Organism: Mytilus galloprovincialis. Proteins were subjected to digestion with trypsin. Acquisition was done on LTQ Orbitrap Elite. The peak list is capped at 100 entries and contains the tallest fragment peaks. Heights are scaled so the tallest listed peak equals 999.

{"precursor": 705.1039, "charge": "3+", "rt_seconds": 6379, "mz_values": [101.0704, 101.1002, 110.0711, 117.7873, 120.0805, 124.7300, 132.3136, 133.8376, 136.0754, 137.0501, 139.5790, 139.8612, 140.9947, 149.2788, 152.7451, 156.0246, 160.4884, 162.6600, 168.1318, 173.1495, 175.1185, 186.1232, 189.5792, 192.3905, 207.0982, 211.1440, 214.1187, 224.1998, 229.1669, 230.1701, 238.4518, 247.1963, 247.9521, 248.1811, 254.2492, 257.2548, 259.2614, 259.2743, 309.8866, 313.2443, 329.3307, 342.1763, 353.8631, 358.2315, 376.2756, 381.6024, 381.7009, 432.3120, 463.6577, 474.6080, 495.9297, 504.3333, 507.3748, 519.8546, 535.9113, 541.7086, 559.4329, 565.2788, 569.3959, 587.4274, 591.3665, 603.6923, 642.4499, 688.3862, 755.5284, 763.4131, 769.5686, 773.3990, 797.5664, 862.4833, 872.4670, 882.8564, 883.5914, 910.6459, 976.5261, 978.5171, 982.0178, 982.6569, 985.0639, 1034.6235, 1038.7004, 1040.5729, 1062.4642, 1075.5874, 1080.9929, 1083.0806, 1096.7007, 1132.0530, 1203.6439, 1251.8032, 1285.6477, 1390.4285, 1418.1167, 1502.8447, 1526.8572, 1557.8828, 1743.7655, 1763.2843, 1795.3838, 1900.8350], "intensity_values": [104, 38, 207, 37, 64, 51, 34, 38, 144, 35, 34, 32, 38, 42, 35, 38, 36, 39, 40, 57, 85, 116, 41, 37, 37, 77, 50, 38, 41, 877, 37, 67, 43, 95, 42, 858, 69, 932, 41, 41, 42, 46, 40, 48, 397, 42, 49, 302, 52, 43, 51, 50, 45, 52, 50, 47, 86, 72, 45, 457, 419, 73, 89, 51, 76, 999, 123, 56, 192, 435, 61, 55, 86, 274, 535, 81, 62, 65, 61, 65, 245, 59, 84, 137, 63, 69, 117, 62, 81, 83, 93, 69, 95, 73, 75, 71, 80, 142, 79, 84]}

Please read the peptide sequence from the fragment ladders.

The neutral mass of the precursor (m/z 705.1039, 3+) is 2112.290 Da.

y series, C-terminal residue first, counted from water plus a proton (19.018):
y1 376.2756: +357.2578 = K(+229.16)
y2 504.3333: +128.0577 = Q
y3 591.3665: +87.0332 = S
y5 763.4131: +172.0466 = a gap that fits D + G (order open)
y6 862.4833: +99.0702 = V
y7 976.5261: +114.0428 = N
y8 1075.5874: +99.0613 = V
y9 1203.6439: +128.0565 = Q
y ion 1526.8572: +323.2133 = residues left unassigned
Subtracting the last y ion from MH+: 586.44 = K(+229.16) with the terminal +229.16

For the b series, read from the N-terminus and start from a proton (1.007):
b1 587.4274: +586.4201 = K(+229.16) with the terminal +229.16
b3 797.5664: +210.1390 = a gap that fits L/I + P (order open)
b4 910.6459: +113.0795 = L/I
b5 1038.7004: +128.0545 = Q
b7 1251.8032: +213.1028 = a gap that fits G + R, or N + V (order open)

So far the sequence reads (tmt)-K(tmt)[210.1390 Da]LQVNV[172.0466 Da]SQK(tmt), with masses in place of the unread parts. L = Leu or Ile.

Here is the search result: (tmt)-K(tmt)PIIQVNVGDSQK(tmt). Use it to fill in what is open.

Gap 210.1390 -> PI (210.137)
Gap 172.0466 -> GD (172.048)
The peptide's calculated mass is 2112.288 Da.

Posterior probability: 0.99
Labelled peaks: y1 376.2756, y2 504.3333, y3 591.3665, y5 763.4131, y6 862.4833, y7 976.5261, y8 1075.5874, y9 1203.6439, y12 1526.8572, b1 587.4274, b3 797.5664, b4 910.6459, b5 1038.7004, b5^2 519.8546, b6^2 569.3959, b7 1251.8032, y4-H2O 688.3862, a1 559.4329, a3 769.5686, int QVN 342.1763, imm. Q 101.0704, cleaved tag 230.1701